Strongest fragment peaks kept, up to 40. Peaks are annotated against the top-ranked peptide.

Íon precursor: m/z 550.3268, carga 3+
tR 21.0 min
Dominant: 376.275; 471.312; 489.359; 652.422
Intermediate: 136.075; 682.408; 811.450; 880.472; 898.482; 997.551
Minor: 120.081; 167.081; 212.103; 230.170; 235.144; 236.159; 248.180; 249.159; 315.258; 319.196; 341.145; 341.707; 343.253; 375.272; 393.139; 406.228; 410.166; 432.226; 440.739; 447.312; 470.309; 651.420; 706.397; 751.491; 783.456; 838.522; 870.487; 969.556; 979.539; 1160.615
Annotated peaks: 652.422 = y3, 471.312 = b2, 376.275 = y1, 489.359 = y2, 136.075 = imm. Y, 880.472 = b6-H2O, 898.482 = b6, 682.408 = b4, 811.450 = b5, 997.551 = b7, 751.491 = y4, 343.253 = b1, 230.170 = intact tag, 212.103 = internal PN, 838.522 = y5, 341.145 = internal PNE, 969.556 = a7, 870.487 = a6, 783.456 = a5, 979.539 = b7-H2O, 1160.615 = b8, 315.258 = a1
Best candidate: [TMT6plex]-IQPNESVYIK[TMT6plex], firm, 99%
Mods: a TMT 6/10/11-plex tag on the N-terminus and a TMT 6/10/11-plex tag on K10; Elemental formula: C70[13C]8H127N15[15N]2O21; Calculated monoisotopic mass: 1647.9602 Da; Explained intensity: 85%; Bond coverage: 8 of 9; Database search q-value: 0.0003; Order not fixed by the main ion series: P3-N4

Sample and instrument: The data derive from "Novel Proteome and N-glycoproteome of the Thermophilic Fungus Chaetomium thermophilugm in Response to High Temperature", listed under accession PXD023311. Organism: Thermochaetoides thermophila. Conditions of this sample: strain: CGMCC 3.17990; material: mycelium; medium: CCM medium; time: 3 days growth; temperature: 30, 50 and 55 °C mixed in one TMT set; fraction: 8. Proteins were proteolysed with trypsin. The mass spectrometer used was Q Exactive Plus, with HCD as the fragmentation method.